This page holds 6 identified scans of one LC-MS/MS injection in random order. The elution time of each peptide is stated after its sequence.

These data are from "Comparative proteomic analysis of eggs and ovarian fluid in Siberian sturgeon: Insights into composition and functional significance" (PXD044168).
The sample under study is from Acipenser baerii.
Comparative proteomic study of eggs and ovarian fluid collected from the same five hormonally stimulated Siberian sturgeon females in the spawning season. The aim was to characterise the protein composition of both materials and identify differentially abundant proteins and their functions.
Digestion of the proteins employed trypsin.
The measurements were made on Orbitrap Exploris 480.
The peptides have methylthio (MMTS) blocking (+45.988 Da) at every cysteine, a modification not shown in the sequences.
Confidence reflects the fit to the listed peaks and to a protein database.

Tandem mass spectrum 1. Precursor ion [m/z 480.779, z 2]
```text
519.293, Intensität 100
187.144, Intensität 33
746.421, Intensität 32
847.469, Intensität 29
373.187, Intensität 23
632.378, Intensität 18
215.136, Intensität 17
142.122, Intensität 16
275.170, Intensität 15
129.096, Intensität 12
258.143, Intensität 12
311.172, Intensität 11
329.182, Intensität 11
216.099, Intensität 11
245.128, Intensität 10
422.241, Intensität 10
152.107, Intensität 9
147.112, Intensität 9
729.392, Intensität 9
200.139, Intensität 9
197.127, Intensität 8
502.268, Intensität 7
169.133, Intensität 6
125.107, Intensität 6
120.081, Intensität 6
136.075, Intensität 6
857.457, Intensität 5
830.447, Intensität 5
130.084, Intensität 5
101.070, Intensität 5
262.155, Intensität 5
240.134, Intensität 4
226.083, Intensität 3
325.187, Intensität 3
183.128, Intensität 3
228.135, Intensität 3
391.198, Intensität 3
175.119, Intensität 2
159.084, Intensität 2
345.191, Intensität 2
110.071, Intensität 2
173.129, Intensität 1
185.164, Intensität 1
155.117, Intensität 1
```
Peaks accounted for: 101.07 (immonium Q) | 120.08 (immonium F) | 147.11 (y1) | 187.14 (a2) | 197.13 (b2-18) | 200.14 (internal NL-28) | 216.10 (internal TN) | 228.14 (internal NL) | 245.13 (internal PF) | 258.14 (y2-17) | 275.17 (y2) | 311.17 (b3-18) | 325.19 (internal NLP) | 329.18 (b3) | 373.19 (internal PFQ) | 422.24 (y3) | 502.27 (y4-17) | 519.29 (y4) | 632.38 (y5) | 729.39 (y6-17) | 746.42 (y6) | 830.45 (y7-17) | 847.47 (y7)
Proposed sequence: LTNLPFQK - very strong
RT: 37.3 min

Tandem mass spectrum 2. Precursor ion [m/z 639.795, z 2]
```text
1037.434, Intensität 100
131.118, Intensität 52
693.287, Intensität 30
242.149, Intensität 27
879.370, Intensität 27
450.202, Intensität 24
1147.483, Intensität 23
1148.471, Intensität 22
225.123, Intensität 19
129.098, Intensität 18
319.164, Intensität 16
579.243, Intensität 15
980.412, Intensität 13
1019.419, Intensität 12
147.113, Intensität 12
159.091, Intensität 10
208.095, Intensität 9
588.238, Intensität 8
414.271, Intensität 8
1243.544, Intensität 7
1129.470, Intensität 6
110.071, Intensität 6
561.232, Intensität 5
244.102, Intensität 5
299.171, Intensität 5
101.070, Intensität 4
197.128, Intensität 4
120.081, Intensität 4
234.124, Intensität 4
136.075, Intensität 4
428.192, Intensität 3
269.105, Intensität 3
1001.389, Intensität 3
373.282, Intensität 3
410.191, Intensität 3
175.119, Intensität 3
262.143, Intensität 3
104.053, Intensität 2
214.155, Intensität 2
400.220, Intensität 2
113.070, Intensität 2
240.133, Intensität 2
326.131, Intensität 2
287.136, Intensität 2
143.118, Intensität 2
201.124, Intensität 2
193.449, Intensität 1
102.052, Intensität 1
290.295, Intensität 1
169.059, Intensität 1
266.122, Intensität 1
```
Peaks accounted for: 101.07 (immonium Q) | 104.05 (immonium M) | 147.11 (y1) | 159.09 (immonium W) | 214.16 (a2) | 225.12 (b2-17) | 242.15 (b2) | 287.14 (internal QGT) | 299.17 (b3) | 319.16 (y3) | 400.22 (b4) | 450.20 (y4) | 561.23 (y5-18) | 579.24 (y5) | 693.29 (y6) | 879.37 (y7) | 980.41 (y8) | 1019.42 (y9-18) | 1037.43 (y9) | 1147.48 (y10-18) | 1148.47 (y10-17)
Proposed sequence: LQGTWNEMGDK - very strong
RT: 29.6 min

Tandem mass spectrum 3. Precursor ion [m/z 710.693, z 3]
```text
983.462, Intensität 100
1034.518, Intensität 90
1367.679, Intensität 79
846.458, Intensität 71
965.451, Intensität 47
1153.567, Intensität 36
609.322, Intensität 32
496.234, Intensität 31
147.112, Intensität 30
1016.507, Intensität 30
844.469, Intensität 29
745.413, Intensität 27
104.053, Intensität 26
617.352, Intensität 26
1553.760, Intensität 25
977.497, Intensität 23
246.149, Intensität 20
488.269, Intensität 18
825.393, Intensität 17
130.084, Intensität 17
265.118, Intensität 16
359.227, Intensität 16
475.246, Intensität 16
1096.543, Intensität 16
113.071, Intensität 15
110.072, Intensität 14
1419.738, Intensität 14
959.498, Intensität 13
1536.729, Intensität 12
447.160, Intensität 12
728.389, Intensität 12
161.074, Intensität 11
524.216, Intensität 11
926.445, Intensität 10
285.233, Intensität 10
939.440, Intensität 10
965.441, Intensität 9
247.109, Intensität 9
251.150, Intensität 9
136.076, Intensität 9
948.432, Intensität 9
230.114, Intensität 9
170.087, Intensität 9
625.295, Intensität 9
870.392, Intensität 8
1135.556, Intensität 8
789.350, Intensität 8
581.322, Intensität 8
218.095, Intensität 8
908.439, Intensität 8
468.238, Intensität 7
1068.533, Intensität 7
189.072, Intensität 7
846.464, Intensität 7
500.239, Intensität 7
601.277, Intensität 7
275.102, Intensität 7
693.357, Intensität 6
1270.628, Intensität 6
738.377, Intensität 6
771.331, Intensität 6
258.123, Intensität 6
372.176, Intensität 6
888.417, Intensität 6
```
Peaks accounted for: 104.05 (immonium M) | 110.07 (immonium H) | 130.08 (y1-17) | 147.11 (y1) | 218.10 (a2) | 230.11 (internal TQ) | 251.15 (internal LH) | 372.18 (internal EEL) | 468.24 (a4) | 496.23 (b4) | 500.24 (internal QEEL) | 581.32 (a5) | 609.32 (b5) | 617.35 (y5) | 728.39 (y6-17) | 745.41 (y6) | 825.39 (b7) | 846.46 (y7) | 926.45 (b8) | 965.45 (b9-18) | 977.50 (y8) | 983.46 (b9) | 1016.51 (y9-18) | 1034.52 (y9) | 1096.54 (b10) | 1135.56 (b11-18) | 1153.57 (b11)
Proposed sequence: NMLHITDTGIGMTQEELVK - very strong
RT: 54.5 min

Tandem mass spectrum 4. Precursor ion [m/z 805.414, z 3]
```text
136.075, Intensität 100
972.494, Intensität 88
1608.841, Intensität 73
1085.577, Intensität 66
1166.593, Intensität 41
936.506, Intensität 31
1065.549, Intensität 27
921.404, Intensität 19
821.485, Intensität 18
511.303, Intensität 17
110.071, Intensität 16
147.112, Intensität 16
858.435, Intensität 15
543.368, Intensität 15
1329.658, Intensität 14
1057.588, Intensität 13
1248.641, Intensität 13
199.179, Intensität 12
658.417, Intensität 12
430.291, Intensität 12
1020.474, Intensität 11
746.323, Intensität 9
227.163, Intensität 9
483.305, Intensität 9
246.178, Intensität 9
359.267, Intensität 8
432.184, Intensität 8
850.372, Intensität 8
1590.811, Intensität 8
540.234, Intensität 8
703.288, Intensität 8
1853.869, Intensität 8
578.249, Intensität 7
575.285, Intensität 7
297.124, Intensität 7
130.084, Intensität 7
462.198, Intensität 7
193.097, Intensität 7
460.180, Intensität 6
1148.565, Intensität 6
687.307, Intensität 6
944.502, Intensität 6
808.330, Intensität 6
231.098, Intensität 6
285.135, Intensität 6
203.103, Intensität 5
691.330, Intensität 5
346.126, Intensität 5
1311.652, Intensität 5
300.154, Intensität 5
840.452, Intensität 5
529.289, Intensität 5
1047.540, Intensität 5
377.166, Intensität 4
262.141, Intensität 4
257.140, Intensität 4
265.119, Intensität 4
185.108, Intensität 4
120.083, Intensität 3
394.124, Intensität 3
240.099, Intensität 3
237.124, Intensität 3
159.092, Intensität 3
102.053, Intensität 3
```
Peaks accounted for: 110.07 (immonium H) | 120.08 (immonium F) | 130.08 (y1-17) | 136.08 (immonium Y) | 147.11 (y1) | 199.18 (a2) | 203.10 (internal TE-28) | 231.10 (internal TE) | 237.12 (internal YT-28) | 246.18 (y2) | 257.14 (internal FH-28) | 265.12 (internal YT) | 285.14 (internal FH) | 300.15 (internal DLA) | 346.13 (internal TED) | 359.27 (y3) | 394.12 (internal DYD) | 462.20 (internal PSYN) | 483.31 (a4) | 511.30 (b4) | 575.29 (y10-17^2) | 658.42 (y6) | 821.49 (y7) | 840.45 (b7-18) | 936.51 (y8) | 944.50 (a8) | 972.49 (b8) | 1047.54 (y9-18) | 1057.59 (a9) | 1065.55 (y9) | 1085.58 (b9) | 1166.59 (y10) | 1248.64 (b10) | 1311.65 (y11-18) | 1329.66 (y11)
Proposed sequence: IIFHPSYNLYTEDYDLALVK - very strong
RT: 68.2 min

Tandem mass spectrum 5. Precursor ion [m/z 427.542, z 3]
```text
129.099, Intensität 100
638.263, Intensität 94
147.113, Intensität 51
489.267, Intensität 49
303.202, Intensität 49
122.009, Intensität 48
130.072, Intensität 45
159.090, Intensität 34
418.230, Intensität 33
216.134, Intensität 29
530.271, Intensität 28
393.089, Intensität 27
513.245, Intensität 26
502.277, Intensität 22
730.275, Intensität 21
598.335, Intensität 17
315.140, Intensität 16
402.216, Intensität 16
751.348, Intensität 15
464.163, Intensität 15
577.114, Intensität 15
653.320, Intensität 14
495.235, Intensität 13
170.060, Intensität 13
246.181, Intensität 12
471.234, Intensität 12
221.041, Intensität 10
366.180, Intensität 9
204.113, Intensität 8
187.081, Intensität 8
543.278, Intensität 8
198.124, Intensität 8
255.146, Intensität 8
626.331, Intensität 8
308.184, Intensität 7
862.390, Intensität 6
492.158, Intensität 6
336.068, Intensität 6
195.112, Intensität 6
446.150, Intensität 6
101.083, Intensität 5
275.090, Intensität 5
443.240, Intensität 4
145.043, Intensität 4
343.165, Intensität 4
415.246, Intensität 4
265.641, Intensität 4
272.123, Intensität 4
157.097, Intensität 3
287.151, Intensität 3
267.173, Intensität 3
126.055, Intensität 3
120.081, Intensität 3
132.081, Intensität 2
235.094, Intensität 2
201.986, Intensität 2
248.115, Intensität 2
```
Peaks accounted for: 147.11 (y1) | 157.10 (internal GV) | 159.09 (immonium W) | 198.12 (b2-18) | 216.13 (b2) | 221.04 (internal CA) | 246.18 (y2) | 265.64 (b4^2) | 272.12 (internal DGV) | 303.20 (y3) | 336.07 (internal CAD) | 393.09 (internal CADG) | 402.22 (b3) | 418.23 (y4) | 443.24 (internal KWQ) | 489.27 (y5) | 502.28 (a4) | 513.25 (b4-17) | 530.27 (b4) | 626.33 (b5-17) | 638.26 (y6) | 751.35 (y7) | 862.39 (y8-17)
Proposed sequence: SKWQICADGVK - very strong
RT: 39.8 min

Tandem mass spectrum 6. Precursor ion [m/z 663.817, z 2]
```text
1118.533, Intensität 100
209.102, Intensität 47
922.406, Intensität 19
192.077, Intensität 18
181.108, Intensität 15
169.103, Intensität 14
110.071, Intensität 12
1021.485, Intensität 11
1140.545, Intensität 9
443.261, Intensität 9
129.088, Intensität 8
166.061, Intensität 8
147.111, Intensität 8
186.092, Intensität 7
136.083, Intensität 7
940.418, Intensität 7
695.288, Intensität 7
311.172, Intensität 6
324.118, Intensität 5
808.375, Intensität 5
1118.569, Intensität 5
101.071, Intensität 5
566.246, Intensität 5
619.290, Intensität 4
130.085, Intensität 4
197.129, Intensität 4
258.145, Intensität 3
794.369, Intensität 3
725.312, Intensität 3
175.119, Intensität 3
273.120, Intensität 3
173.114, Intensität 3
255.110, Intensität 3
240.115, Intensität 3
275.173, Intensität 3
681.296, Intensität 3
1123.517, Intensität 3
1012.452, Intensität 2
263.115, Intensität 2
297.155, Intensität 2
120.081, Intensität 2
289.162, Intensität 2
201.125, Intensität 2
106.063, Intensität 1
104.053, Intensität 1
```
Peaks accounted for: 110.07 (immonium H) | 175.12 (y1) | 181.11 (a2) | 197.13 (internal PV) | 209.10 (b2) | 311.17 (internal PVN) | 324.12 (y2) | 566.25 (y4) | 619.29 (y10-18^2) | 695.29 (y5) | 808.38 (y6) | 922.41 (y7) | 1021.49 (y8) | 1118.53 (y9)
Proposed sequence: AHPVNIEIECR - very strong
RT: 38.1 min